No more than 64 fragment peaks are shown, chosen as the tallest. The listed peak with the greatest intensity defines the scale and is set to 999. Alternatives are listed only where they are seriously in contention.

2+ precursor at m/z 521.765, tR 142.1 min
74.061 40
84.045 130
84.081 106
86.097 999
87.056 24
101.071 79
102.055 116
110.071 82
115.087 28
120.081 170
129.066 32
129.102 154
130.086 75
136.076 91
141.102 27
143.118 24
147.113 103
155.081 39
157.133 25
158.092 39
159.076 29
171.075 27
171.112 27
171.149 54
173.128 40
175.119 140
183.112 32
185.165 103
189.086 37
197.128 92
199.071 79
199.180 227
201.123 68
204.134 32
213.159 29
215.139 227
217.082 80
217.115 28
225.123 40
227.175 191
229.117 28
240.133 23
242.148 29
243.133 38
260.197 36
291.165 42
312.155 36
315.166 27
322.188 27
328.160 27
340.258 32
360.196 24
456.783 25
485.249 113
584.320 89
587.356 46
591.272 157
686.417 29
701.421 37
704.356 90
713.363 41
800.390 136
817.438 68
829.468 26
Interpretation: ELSEVYFR, 0.99
Molecular formula: C48H71N11O15
Monoisotopic mass: 1041.5131 Da
Bonds covered: 6 of 7
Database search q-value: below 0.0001
Protein match: Titin isoform X1 (ttn.2, A0AC58GHF7)
Residues: 26225-26232
Organism: Danio rerio
Labelled peaks:
74.061 40 ?
84.045 130 imm(E-H2O)
84.081 106 ?
86.097 999 imm(L/I)
87.056 24 ?
101.071 79 ?
102.055 116 a1
110.071 82 ?
115.087 28 ?
120.081 170 imm(F)
129.066 32 ?
129.102 154 ?
130.086 75 ?
136.076 91 imm(Y)
141.102 27 ?
143.118 24 ?
147.113 103 ?
155.081 39 ?
157.133 25 ?
158.092 39 y1-NH3
159.076 29 ?
171.075 27 ?
171.112 27 ?
171.149 54 ?
173.128 40 int LS-CO
175.119 140 y1
183.112 32 int LS-H2O
185.165 103 ?
189.086 37 int SE-CO
197.128 92 ?
199.071 79 int SE-H2O
199.180 227 ?
201.123 68 int LS
204.134 32 ?
213.159 29 ?
215.139 227 a2
217.082 80 int SE
217.115 28 ?
225.123 40 b2-H2O
227.175 191 ?
229.117 28 int EV
240.133 23 ?
242.148 29 ?
243.133 38 b2
260.197 36 ?
291.165 42 ?
312.155 36 b3-H2O
315.166 27 ?
322.188 27 y2
328.160 27 ?
340.258 32 ?
360.196 24 ?
456.783 25 ?
485.249 113 y3
584.320 89 y4
587.356 46 ?
591.272 157 ?
686.417 29 ?
701.421 37 ?
704.356 90 ?
713.363 41 y5
800.390 136 y6
817.438 68 ?
829.468 26 ?
Likely co-fragmented peptide: LLLLGGGESGK/2 at m/z 522.31, with y1 147.113, y2 204.134, b2 227.175, y3 291.165, b3 340.258, y7 591.272, y8 704.356, y9 817.438

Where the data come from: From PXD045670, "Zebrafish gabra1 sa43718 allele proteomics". The sample under study is from Danio rerio. The digest was prepared with trypsin. Data acquired on Q Exactive.